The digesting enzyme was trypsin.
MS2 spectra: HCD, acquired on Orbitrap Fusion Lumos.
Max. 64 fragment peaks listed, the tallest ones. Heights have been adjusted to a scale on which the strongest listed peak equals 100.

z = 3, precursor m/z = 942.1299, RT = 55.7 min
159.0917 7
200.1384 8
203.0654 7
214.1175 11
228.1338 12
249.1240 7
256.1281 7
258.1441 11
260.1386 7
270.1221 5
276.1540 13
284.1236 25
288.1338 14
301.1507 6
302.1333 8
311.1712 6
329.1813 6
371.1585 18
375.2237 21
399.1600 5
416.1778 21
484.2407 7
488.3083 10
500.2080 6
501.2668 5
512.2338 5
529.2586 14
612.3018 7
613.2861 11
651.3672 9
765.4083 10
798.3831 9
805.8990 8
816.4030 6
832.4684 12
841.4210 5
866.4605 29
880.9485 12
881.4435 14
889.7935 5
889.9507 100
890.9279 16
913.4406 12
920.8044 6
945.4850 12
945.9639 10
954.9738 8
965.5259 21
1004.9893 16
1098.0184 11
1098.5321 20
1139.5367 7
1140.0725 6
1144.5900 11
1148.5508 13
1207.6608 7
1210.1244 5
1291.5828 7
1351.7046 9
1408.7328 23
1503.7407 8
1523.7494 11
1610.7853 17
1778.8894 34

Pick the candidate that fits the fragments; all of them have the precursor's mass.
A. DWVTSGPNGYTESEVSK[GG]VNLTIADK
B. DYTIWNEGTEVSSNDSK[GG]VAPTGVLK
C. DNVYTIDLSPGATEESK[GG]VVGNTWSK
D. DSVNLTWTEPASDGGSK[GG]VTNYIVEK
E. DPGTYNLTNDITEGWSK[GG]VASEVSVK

D

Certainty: 99%
Ions assigned: 159.0917 (immonium W) | 200.1384 (NL-CO internal) | 203.0654 (b2) | 214.1175 (VN internal) | 228.1338 (NL internal) | 256.1281 (PAS internal) | 258.1441 (y2-H2O) | 260.1386 (TW-CO internal) | 270.1221 (TW-H2O internal) | 276.1540 (y2) | 284.1236 (b3-H2O) | 288.1338 (TW internal) | 301.1507 (SVN internal) | 302.1333 (b3) | 311.1712 (NLT-H2O internal) | 329.1813 (NLT internal) | 375.2237 (y3) | 416.1778 (b4) | 488.3083 (y4) | 501.2668 (a5) | 512.2338 (b5-NH3) | 529.2586 (b5) | 612.3018 (b6-H2O) | 613.2861 (b6-NH3) | 651.3672 (y5) | 765.4083 (y6) | 798.3831 (b7-H2O) | 805.8990 (y14 2+) | 841.4210 (y15 2+) | 866.4605 (y7) | 880.9485 (y16-H2O 2+) | 881.4435 (y16-NH3 2+) | 889.9507 (y16 2+) | 945.9639 (y17-NH3 2+) | 965.5259 (y8) | 1004.9893 (y18 2+) | 1098.0184 (y19 2+) | 1139.5367 (y20-H2O 2+) | 1148.5508 (y20 2+) | 1207.6608 (y9) | 1351.7046 (y11) | 1408.7328 (y12) | 1523.7494 (y13) | 1610.7853 (y14) | 1778.8894 (y16)